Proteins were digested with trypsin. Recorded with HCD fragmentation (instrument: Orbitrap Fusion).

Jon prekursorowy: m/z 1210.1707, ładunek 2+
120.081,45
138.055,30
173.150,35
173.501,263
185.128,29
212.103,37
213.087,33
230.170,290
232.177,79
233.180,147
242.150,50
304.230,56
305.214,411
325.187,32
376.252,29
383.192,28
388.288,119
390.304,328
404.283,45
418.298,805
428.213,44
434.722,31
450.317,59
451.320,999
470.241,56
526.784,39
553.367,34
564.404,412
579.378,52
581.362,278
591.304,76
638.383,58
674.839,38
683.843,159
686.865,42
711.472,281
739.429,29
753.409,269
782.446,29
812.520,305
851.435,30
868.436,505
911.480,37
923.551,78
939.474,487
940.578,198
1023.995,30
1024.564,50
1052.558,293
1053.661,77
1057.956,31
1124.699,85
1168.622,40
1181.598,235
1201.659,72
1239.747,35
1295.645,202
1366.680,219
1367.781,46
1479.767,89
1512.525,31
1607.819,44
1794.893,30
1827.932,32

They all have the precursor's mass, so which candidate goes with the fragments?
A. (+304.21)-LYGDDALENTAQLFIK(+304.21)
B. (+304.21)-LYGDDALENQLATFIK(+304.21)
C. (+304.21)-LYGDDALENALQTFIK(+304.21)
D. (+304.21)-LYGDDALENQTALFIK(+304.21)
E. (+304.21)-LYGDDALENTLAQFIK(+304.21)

The peptide is (+304.21)-LYGDDALENALQTFIK(+304.21) (C). The b and y ion matches total 14 for A, 16 for B, 20 for C, 14 for D and 14 for E.

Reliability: 99%
Matched peaks: 120.081 = imm. F | 185.128 = int. AL | 242.150 = int. LQ | 305.214 = whole tag | 390.304 = a(1) | 418.298 = b(1) | 428.213 = int. ALEN | 451.320 = y(1) | 553.367 = a(2) | 564.404 = y(2) | 581.362 = b(2) | 638.383 = b(3) | 711.472 = y(3) | 753.409 = b(4) | 812.520 = y(4) | 868.436 = b(5) | 911.480 = y(14)-NH3++ | 923.551 = y(5)-NH3 | 939.474 = b(6) | 940.578 = y(5) | 1024.564 = a(7) | 1052.558 = b(7) | 1053.661 = y(6) | 1124.699 = y(7) | 1181.598 = b(8) | 1201.659 = p-NH3++ | 1295.645 = b(9) | 1366.680 = b(10) | 1367.781 = y(9) | 1479.767 = b(11) | 1607.819 = b(12)